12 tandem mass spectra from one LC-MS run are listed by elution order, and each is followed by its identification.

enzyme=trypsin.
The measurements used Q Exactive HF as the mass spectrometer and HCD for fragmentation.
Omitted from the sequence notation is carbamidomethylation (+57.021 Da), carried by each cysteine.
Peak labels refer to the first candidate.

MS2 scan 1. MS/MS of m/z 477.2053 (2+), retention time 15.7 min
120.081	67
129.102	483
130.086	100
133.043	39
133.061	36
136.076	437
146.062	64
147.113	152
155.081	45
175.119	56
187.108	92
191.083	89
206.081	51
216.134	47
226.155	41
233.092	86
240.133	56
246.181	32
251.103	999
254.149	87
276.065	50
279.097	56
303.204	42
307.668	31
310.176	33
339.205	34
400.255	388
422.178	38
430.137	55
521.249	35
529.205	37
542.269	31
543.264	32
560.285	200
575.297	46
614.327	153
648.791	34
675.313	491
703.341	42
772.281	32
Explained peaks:
147.11	y_1 +K
246.18	y_2 +V
303.20	y_3 +G
400.26	y_4 +P
560.29	y_5 +C
675.31	y_6 +D
279.10	b_2 +DY
129.10	y_1-H2O
130.09	y_1-NH3
543.26	y_5-NH3
251.10	a_2
155.08	PG internal
254.15	PGV internal
276.07	DC internal
430.14	DCPG internal
133.04	imm. C(cam)
136.08	imm. Y
Proposed peptide: DYDCPGVK
ID confidence: 0.98
Observed mass: 952.396 Da

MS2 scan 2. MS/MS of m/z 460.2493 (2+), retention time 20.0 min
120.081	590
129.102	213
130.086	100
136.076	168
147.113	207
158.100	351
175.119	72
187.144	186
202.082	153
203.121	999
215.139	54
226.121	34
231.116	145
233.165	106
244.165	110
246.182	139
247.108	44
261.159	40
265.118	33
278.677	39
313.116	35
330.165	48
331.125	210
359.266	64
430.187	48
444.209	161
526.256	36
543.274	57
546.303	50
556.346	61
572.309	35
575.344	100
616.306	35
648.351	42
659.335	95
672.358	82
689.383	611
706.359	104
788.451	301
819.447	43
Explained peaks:
147.11	y_1 +K
246.18	y_2 +V
575.34	y_5 +ITD
689.38	y_6 +N
788.45	y_7 +V
231.12	b_2 +MV
129.10	y_1-H2O
130.09	y_1-NH3
672.36	y_6-NH3
203.12	a_2
187.14	IT-CO internal
215.14	IT internal
330.17	ITD internal
444.21	NITD internal
Proposed peptide: MVNITDVK
ID confidence: 0.90
Observed mass: 918.484 Da

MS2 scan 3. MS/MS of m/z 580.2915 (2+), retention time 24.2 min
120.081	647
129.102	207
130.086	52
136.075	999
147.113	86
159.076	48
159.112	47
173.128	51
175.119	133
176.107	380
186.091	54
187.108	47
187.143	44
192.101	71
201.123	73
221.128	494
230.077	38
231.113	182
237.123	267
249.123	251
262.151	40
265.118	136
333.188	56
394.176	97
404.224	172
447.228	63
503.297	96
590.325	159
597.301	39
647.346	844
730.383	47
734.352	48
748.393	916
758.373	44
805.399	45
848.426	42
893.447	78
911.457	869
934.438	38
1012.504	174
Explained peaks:
175.12	y_1 +R
262.15	y_2 +S
333.19	y_3 +A
404.22	y_4 +A
503.30	y_5 +V
590.33	y_6 +S
647.35	y_7 +G
748.39	y_8 +T
911.46	y_9 +Y
1012.50	y_10 +T
249.12	b_2 +FT
730.38	y_8-H2O
893.45	y_9-H2O
447.23	y_9-H2O(2+)
231.11	b_2-H2O
394.18	b_3-H2O
221.13	a_2
159.08	TG internal
159.11	SV-CO internal
187.11	SV internal
237.12	TY-CO internal
265.12	TY internal
120.08	imm. F
136.08	imm. Y
Proposed peptide: FTYTGSVAASR
ID confidence: 0.99
Observed mass: 1158.568 Da

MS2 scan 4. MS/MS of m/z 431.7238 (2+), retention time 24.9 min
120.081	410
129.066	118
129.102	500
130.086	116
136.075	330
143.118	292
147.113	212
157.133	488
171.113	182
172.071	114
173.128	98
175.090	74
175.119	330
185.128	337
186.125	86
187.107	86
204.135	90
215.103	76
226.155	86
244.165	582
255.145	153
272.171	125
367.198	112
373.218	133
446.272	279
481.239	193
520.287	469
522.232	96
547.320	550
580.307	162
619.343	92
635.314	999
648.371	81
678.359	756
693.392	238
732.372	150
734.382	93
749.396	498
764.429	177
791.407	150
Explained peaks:
175.12	y_1 +R
272.17	y_2 +P
373.22	y_3 +T
520.29	y_4 +F
635.31	y_5 +D
734.38	y_6 +V
791.41	y_7 +G
129.07	b_2 +AG
255.15	y_2-NH3
120.08	imm. F
Proposed peptide: AGVDFTPR
ID confidence: 0.99
Observed mass: 861.433 Da

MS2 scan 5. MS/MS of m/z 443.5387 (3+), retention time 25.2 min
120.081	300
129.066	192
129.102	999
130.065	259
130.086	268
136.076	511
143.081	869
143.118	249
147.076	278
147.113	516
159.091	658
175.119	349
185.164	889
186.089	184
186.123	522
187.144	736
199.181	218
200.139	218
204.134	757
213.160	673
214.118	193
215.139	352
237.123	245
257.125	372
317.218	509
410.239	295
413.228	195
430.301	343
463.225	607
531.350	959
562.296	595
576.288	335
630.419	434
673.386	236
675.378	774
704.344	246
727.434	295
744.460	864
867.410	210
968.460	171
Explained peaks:
175.12	y_1 +R
413.23	y_3 +TH
576.29	y_4 +Y
704.34	y_5 +Q
867.41	y_6 +Y
968.46	y_7 +T
147.08	a_2
136.08	imm. Y
159.09	imm. W
Proposed peptide: SSWTYQYTHR
ID confidence: 0.95
Observed mass: 1327.594 Da

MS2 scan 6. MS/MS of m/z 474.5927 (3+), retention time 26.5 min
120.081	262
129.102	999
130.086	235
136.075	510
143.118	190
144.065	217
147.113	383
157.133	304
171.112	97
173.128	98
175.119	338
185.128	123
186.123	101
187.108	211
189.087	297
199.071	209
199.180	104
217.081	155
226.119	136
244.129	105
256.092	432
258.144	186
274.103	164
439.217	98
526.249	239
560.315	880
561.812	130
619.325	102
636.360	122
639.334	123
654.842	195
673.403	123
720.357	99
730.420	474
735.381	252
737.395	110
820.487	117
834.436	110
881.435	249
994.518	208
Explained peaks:
147.11	y_1 +K
439.22	y_3 +YE
526.25	y_4 +S
639.33	y_5 +L
881.44	y_7 +NQ
994.52	y_8 +L
561.81	y_9(2+) +K
619.33	y_10(2+) +D
654.84	y_11(2+) +A
185.13	b_2 +IA
129.10	y_1-H2O
130.09	y_1-NH3
258.14	y_2-H2O
157.13	a_2
136.08	imm. Y
Proposed peptide: IADKLNQLSYEK
ID confidence: 0.99
Observed mass: 1420.756 Da

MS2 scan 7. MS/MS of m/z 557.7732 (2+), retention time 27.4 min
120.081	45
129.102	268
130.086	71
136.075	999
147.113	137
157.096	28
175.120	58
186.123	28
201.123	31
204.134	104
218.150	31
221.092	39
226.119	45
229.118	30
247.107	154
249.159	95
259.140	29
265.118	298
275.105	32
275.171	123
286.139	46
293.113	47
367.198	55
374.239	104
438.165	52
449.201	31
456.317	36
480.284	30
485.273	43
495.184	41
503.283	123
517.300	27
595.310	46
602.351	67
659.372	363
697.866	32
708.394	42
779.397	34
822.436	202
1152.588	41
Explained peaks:
147.11	y_1 +K
218.15	y_2 +A
275.17	y_3 +G
374.24	y_4 +V
503.28	y_5 +E
602.35	y_6 +V
659.37	y_7 +G
822.44	y_8 +Y
293.11	b_2 +EY
129.10	y_1-H2O
130.09	y_1-NH3
201.12	y_2-NH3
485.27	y_5-H2O
275.11	b_2-H2O
438.17	b_3-H2O
495.18	b_4-H2O
265.12	a_2
157.10	GV internal
221.09	YG internal
229.12	VE internal
286.14	GVE internal
449.20	YGVE internal
136.08	imm. Y
Proposed peptide: EYYGVEVGAK
ID confidence: 0.99
Observed mass: 1113.532 Da

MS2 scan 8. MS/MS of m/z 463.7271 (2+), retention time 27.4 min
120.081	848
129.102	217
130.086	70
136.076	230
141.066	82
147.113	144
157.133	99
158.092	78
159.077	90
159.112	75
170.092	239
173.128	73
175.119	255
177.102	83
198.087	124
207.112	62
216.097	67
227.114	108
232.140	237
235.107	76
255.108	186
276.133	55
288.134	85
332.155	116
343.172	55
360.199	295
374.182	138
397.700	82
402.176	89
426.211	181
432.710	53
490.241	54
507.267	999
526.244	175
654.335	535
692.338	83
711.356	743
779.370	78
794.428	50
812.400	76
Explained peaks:
175.12	y_1 +R
232.14	y_2 +G
360.20	y_3 +Q
507.27	y_4 +F
654.34	y_5 +F
711.36	y_6 +G
812.40	y_7 +T
216.10	b_3 +GGT
158.09	y_1-NH3
343.17	y_3-NH3
490.24	y_4-NH3
397.70	y_7-H2O(2+)
426.21	y_8-H2O(2+)
198.09	b_3-H2O
255.11	b_4-H2O
402.18	b_5-H2O
141.07	GT-H2O internal
159.08	GT internal
276.13	FQ internal
120.08	imm. F
Proposed peptide: GGTGFFQGR
ID confidence: 0.99
Observed mass: 925.440 Da

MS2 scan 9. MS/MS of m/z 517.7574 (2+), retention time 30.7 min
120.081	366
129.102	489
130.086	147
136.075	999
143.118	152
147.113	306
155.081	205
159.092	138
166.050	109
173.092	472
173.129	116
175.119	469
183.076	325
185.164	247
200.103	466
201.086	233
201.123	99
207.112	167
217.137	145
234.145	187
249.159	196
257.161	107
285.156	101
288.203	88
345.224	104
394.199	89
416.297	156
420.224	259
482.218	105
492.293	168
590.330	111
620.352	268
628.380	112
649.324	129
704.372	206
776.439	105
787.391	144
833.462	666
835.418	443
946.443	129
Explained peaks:
147.11	y_1 +K
234.15	y_2 +S
420.22	y_3 +W
590.33	y_5 +GL
704.37	y_6 +N
835.42	y_7 +M
200.10	b_2 +AQ
129.10	y_1-H2O
130.09	y_1-NH3
946.44	y_8-NH3
183.08	b_2-NH3
285.16	NGL internal
159.09	imm. W
Proposed peptide: AQMNGLWSK
ID confidence: 0.95
Observed mass: 1033.500 Da

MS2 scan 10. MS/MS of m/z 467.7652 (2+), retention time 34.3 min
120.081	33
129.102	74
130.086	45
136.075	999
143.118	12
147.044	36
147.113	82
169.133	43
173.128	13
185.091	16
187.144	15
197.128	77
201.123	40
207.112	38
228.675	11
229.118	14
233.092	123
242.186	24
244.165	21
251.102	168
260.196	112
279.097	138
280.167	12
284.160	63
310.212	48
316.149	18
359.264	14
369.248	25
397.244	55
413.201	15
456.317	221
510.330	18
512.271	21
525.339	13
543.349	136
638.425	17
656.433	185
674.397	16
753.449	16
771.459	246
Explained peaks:
147.11	y_1 +K
260.20	y_2 +L
359.26	y_3 +V
456.32	y_4 +P
543.35	y_5 +S
656.43	y_6 +L
771.46	y_7 +D
279.10	b_2 +YD
129.10	y_1-H2O
130.09	y_1-NH3
242.19	y_2-H2O
525.34	y_5-H2O
638.43	y_6-H2O
753.45	y_7-H2O
251.10	a_2
169.13	PV-CO internal
173.13	LS-CO internal
185.09	SP internal
197.13	PV internal
201.12	LS internal
229.12	DL internal
284.16	SPV internal
310.21	PVL internal
316.15	DLS internal
397.24	LSPV internal
413.20	DLSP internal
136.08	imm. Y
Proposed peptide: YDLSPVLK
ID confidence: 0.99
Observed mass: 933.516 Da

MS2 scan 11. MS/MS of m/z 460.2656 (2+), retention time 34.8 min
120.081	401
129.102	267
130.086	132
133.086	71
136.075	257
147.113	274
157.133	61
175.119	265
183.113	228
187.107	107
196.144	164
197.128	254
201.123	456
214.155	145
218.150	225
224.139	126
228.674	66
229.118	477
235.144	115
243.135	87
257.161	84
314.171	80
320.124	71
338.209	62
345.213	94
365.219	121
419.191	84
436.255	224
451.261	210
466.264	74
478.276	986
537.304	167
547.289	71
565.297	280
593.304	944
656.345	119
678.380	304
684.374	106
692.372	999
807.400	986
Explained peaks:
147.11	y_1 +K
218.15	y_2 +A
365.22	y_3 +F
436.26	y_4 +A
565.30	y_5 +E
678.38	y_6 +L
129.10	y_1-H2O
130.09	y_1-NH3
201.12	y_2-NH3
547.29	y_5-H2O
224.14	b_2-H2O
338.21	b_3-NH3
466.26	b_4-H2O
537.30	b_5-H2O
684.37	b_6-H2O
214.16	a_2
451.26	prec-H2O(2+)
314.17	LEA internal
419.19	EAFA internal
120.08	imm. F
Proposed peptide: QLLEAFAK
ID confidence: 0.99
Observed mass: 918.517 Da

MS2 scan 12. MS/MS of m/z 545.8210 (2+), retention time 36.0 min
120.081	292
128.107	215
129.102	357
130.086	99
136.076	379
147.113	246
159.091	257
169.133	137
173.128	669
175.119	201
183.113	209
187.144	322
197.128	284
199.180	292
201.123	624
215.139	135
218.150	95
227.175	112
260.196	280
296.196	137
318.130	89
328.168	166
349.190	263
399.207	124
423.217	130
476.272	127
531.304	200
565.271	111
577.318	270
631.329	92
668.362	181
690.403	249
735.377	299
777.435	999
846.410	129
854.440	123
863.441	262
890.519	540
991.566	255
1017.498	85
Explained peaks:
147.11	y_1 +K
260.20	y_2 +L
476.27	y_4 +TD
577.32	y_5 +T
690.40	y_6 +L
777.44	y_7 +S
890.52	y_8 +I
991.57	y_9 +T
201.12	b_2 +VT
129.10	y_1-H2O
130.09	y_1-NH3
183.11	b_2-H2O
296.20	b_3-H2O
173.13	a_2
187.14	TI-CO internal
197.13	TI-H2O internal
215.14	TI internal
318.13	TTD internal
Proposed peptide: VTISLTTDLK
ID confidence: 0.99
Observed mass: 1089.627 Da